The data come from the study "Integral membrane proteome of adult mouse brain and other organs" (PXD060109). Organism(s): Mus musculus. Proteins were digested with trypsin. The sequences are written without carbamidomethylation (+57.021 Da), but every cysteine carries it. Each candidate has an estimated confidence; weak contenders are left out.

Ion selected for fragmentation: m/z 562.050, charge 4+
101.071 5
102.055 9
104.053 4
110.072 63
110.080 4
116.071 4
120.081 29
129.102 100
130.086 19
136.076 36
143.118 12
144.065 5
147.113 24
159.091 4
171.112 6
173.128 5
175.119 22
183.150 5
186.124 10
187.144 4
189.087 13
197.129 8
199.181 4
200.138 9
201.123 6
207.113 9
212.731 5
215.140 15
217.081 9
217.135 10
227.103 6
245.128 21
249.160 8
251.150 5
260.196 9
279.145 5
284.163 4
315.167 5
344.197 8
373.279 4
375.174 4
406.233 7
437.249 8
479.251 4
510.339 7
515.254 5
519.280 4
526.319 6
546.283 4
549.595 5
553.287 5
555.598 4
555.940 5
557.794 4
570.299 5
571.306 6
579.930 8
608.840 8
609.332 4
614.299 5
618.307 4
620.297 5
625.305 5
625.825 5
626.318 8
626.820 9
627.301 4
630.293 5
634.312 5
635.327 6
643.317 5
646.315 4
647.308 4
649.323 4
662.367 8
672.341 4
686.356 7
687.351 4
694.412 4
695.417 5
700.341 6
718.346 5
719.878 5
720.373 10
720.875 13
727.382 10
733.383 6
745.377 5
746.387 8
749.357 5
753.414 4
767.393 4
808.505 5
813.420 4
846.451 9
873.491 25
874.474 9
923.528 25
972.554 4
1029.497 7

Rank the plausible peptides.
DTIGKETFHPFVPEHHLIK
Probability correct: 99%

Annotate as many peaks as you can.
102.055	E immonium
110.072	H immonium
120.081	F immonium
129.102	y1-H2O
130.086	y1-NH3
147.113	y1
187.144	y3^2
189.087	a2
217.081	b2
260.196	y2
315.167	GKE internal
344.197	PFV internal
373.279	y3
406.233	y10^3
437.249	y7^2
510.339	y4
515.254	b9^2
557.794	precursor-NH3^4
608.840	y10^2
614.299	PEHHL internal
626.318	b6-H2O
627.301	b6-NH3
727.382	PEHHLI internal
745.377	b7
873.491	y7
972.554	y8
1029.497	b9

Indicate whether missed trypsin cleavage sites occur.
1, after K5.

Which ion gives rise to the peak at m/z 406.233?
The annotation at m/z 406.233 is y10^3, which stands for the last 10 residues (PFVPEHHLIK), charge 3+.

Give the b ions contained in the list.
b2, b7 and b9.